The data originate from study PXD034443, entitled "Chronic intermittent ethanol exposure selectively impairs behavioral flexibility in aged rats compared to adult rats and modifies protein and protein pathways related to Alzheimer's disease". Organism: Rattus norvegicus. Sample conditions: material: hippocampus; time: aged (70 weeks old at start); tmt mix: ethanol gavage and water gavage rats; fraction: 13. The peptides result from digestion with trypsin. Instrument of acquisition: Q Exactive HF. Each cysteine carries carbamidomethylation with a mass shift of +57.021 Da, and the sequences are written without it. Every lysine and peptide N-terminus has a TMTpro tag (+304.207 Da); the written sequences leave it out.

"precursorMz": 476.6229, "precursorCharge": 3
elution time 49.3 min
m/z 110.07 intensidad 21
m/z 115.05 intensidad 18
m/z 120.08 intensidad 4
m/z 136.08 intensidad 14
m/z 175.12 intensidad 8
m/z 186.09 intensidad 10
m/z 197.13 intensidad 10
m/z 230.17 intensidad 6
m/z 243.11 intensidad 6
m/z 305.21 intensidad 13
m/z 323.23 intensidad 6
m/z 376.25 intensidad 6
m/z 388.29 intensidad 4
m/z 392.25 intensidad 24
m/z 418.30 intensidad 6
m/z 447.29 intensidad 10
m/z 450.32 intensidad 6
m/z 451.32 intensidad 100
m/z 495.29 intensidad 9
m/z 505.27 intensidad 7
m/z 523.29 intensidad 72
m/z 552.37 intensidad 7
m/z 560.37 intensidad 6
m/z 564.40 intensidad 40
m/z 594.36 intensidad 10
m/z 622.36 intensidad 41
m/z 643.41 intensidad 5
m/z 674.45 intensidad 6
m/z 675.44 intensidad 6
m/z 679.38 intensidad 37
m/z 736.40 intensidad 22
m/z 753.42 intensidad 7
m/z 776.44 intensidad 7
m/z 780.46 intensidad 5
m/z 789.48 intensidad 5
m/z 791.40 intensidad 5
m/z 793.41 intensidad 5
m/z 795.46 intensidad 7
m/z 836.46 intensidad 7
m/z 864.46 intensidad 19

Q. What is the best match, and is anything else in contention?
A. {"SMVGGQLK": "firm"}

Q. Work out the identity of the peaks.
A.
115.05 internal-GG
186.09 internal-GQ
243.11 internal-GGQ
305.21 whole tag
392.25 b1
451.32 y1
495.29 a2
505.27 b2-H2O
523.29 b2
564.40 y2
594.36 a3
622.36 b3
674.45 y3-H2O
675.44 y3-NH3
679.38 b4
736.40 b5
789.48 y5-NH3
836.46 a6
864.46 b6